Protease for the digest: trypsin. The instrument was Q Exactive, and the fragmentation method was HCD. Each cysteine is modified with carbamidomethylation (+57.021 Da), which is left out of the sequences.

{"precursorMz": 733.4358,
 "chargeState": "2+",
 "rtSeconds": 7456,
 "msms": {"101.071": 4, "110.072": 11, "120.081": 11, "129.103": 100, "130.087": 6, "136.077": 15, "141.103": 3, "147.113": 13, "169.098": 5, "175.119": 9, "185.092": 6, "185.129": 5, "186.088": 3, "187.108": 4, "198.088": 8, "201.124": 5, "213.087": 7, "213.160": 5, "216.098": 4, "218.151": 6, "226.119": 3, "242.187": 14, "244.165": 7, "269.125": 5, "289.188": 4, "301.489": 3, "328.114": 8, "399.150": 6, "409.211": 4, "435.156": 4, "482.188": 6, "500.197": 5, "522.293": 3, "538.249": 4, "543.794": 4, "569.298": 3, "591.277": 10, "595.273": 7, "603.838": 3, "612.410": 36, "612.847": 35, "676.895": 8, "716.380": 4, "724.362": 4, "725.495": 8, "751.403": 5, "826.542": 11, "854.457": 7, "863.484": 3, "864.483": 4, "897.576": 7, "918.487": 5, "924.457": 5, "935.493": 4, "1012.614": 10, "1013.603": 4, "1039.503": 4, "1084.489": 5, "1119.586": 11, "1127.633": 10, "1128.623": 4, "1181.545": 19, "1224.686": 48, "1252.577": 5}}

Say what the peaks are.
129.103 -> y1-H2O, 1224.686 -> y12, 612.410 -> y6, 612.847 -> y12 2+, 242.187 -> b2, 147.113 -> y1, 826.542 -> y8, 1127.633 -> y11, 1012.614 -> y10, 328.114 -> int. PDD, 676.895 -> y13 2+, 725.495 -> y7, 897.576 -> y9, 854.457 -> b8, 399.150 -> int. PDDA, 218.151 -> y2, 130.087 -> y1-NH3, 500.197 -> int. PDDAT, 201.124 -> y2-NH3, 289.188 -> y3, 603.838 -> y12-H2O 2+, 569.298 -> b5

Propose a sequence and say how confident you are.
LKPDDATIPLLAAK (confidence 99%)

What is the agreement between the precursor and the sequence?
The theoretical value, m/z 733.4349, yields a relative error of +1.3 ppm.

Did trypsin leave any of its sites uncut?
Zero missed sites.